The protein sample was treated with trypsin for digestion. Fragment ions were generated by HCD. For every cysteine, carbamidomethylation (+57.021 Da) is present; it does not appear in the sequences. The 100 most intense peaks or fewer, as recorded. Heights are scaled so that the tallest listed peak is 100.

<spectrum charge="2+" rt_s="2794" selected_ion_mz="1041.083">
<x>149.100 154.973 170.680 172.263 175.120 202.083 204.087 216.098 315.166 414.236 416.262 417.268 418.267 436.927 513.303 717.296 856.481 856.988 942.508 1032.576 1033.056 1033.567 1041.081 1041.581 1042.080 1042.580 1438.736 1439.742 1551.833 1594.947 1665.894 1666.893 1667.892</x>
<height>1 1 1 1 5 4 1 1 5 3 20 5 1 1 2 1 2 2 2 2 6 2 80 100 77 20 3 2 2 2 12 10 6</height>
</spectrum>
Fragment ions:
mz,ion
175.120,y1+
416.262,y4+
942.508,y9+
202.083,b2+
315.166,b3+
414.236,b4+
513.303,b5+
1665.894,b16+
1438.736,y14-NH3+
1551.833,y15-NH3+
1041.081,parent++
216.098,internal-TN
417.268,y4+ isotope
1041.581,parent++ isotope
1042.080,parent++ 2nd isotope
1042.580,parent++ 3rd isotope
1439.742,y14-NH3+ isotope
1666.893,b16+ isotope
1667.892,b16+ 2nd isotope
Plausible peptides:
  SNLVVIAATNRPNSIDGALR, 90%
Calculated mass: 2080.1389 Da
Bonds covered: 7 of 19
Order taken from the database: S1-N2, I6-R11, P12-D16, G17-L19